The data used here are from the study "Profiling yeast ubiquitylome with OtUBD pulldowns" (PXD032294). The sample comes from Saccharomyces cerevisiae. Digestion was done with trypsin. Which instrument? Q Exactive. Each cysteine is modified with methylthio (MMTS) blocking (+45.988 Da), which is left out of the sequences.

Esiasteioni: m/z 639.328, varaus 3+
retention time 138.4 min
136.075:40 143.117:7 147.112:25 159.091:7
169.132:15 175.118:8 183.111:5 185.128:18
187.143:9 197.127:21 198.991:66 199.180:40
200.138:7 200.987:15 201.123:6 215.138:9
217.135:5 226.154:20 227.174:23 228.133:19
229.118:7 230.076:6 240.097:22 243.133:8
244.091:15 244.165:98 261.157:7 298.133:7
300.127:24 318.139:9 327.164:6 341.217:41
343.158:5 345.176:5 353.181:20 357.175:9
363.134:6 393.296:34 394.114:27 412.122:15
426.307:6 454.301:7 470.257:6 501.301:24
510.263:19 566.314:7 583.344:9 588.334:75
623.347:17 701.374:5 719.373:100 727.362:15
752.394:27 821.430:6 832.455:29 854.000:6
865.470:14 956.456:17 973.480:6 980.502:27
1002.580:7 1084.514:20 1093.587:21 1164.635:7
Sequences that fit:
1) LLNLEEEDQIMSGSLPK [50%]
2) LLNLEEEDQIMSGSIPK [50%]
Mass alone cannot separate the I and L versions.
Precursor neutral mass: 1914.962 Da
Fragment assignments for the leading candidate: {"y1": 147.112, "int(SL-18)": 183.111, "a2": 199.180, "int(LN-28)": 200.138, "int(SL)": 201.123, "int(LE-28)": 215.138, "y2-18": 226.154, "b2": 227.174, "int(LN)": 228.133, "int(LE)": 243.133, "int(DQ)": 244.091, "y2": 244.165, "b3": 341.217, "int(SGSL)": 345.176, "int(NLE)": 357.175, "int(MSGS)": 363.134, "a4": 426.307, "b4": 454.301, "int(LNLE)": 470.257, "y5": 501.301, "b5-17": 566.314, "b5": 583.344, "y6": 588.334, "y7": 719.373, "y8": 832.455, "b8": 956.456, "b9": 1084.514}